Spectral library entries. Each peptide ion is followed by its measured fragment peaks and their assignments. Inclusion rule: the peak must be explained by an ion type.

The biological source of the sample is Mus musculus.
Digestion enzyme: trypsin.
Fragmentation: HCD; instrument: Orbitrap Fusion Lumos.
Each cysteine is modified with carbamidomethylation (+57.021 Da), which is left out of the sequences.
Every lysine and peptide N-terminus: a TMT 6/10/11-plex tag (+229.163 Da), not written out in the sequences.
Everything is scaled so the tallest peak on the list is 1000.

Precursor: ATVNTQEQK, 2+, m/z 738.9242
Mz 230.170 Int 1000 [tag ion],
Mz 273.213 Int 243 [a1],
Mz 301.208 Int 400 [b1],
Mz 374.261 Int 83 [a2],
Mz 376.276 Int 380 [y1],
Mz 384.245 Int 55 [b2-H2O],
Mz 402.255 Int 446 [b2],
Mz 473.329 Int 166 [a3],
Mz 483.313 Int 61 [b3-H2O],
Mz 487.309 Int 82 [y2-NH3],
Mz 501.324 Int 303 [b3],
Mz 504.335 Int 370 [y2],
Mz 587.372 Int 48 [a4],
Mz 615.366 Int 439 [b4],
Mz 633.378 Int 238 [y3],
Mz 688.421 Int 81 [a5],
Mz 698.405 Int 46 [b5-H2O],
Mz 716.415 Int 250 [b5],
Mz 729.919 Int 239 [p-H2O^2+],
Mz 730.412 Int 386 [p-NH3^2+],
Mz 761.436 Int 225 [y4],
Mz 816.480 Int 101 [a6],
Mz 844.473 Int 257 [b6],
Mz 862.484 Int 289 [y5],
Mz 945.518 Int 52 [a7],
Mz 959.502 Int 88 [y6-NH3],
Mz 973.515 Int 296 [b7],
Mz 976.525 Int 398 [y6],
Mz 1073.580 Int 69 [a8],
Mz 1075.592 Int 219 [y7],
Mz 1101.573 Int 196 [b8],
Mz 1176.641 Int 340 [y8]
How sure: very high